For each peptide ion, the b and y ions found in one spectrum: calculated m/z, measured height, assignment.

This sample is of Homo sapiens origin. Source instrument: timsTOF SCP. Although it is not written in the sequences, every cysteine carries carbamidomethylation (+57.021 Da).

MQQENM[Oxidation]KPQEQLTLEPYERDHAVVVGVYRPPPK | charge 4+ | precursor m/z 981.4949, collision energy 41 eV
(517.208 m/z, 66) b4;
(566.250 m/z, 100) b9²⁺;
(631.250 m/z, 69) b5;
(856.504 m/z, 47) y7;
(913.525 m/z, 10) y8;
(922.930 m/z, 79) b15²⁺;
(971.456 m/z, 50) b16²⁺;
(1012.594 m/z, 89) y9;
(1211.647 m/z, 63) y21²⁺;
(1665.300 m/z, 7) b28²⁺

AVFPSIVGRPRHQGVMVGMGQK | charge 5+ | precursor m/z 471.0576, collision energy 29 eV
(275.171 m/z, 83) y2;
(318.181 m/z, 88) b3;
(332.193 m/z, 96) y3;
(425.220 m/z, 59) y8²⁺;
(463.233 m/z, 100) y4;
(520.255 m/z, 50) y5;
(619.323 m/z, 54) y6;
(659.381 m/z, 46) b12²⁺;
(801.455 m/z, 23) b15²⁺

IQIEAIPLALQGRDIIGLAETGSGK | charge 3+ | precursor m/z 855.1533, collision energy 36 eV
(225.121 m/z, 78) y5²⁺;
(242.150 m/z, 70) b2;
(291.166 m/z, 100) y3;
(355.234 m/z, 48) b3;
(484.277 m/z, 83) b4;
(555.314 m/z, 20) b5;
(668.398 m/z, 48) b6;
(807.944 m/z, 73) y16²⁺;
(819.421 m/z, 31) y9;
(843.463 m/z, 8) y17²⁺;
(948.531 m/z, 58) y19²⁺;
(949.572 m/z, 19) b9;
(1005.073 m/z, 66) y20²⁺;
(1040.592 m/z, 82) y21²⁺;
(1105.113 m/z, 58) y22²⁺;
(1161.655 m/z, 75) y23²⁺